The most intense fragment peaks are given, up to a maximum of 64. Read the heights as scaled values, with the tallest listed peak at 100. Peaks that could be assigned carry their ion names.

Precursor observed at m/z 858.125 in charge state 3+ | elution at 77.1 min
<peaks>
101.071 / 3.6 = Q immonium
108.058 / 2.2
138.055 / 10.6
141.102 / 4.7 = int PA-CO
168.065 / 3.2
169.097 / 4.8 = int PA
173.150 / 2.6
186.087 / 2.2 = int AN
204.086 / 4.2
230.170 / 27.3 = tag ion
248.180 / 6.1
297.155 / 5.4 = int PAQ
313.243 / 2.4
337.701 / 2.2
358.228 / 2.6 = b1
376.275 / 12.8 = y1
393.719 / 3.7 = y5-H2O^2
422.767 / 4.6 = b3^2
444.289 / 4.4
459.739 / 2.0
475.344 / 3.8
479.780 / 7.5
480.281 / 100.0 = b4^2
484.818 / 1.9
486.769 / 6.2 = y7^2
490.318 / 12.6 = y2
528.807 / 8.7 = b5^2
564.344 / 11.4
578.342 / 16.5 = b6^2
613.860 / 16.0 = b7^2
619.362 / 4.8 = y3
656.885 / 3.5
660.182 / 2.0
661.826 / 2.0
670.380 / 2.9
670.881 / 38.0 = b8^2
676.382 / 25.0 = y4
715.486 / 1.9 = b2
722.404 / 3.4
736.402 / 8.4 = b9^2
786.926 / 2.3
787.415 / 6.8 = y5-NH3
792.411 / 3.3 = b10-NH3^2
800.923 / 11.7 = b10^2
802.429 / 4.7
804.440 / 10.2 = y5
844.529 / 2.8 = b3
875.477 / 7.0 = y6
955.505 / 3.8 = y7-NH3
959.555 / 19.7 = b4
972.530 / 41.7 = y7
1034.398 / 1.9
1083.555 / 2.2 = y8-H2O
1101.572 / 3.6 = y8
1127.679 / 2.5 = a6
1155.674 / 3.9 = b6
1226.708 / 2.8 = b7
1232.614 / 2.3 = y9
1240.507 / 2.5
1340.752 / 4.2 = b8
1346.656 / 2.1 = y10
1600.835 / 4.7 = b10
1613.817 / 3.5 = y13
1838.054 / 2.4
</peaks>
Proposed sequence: (+229.16)-QK(+229.16)EDPVANMEPAQGENK(+229.16) - 99%
Molecular formula: C101[13C]12H185N26[15N]3O36S; Monoisotopic mass: 2571.3571 Da; Intensity explained: 83%; Bonds covered: 16 of 16; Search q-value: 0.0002; Residues whose order the peaks leave open: none

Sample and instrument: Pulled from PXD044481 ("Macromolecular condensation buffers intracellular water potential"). The sample comes from Mus musculus. Recorded for this sample: material: primary lung fibroblasts; tmt channels: control, hypoosmotic, hyperosmotic, low temperature, high temperature (duplicates) mixed in one run. Digestion: trypsin. Peptides were fragmented with HCD and the spectra were recorded on Q Exactive.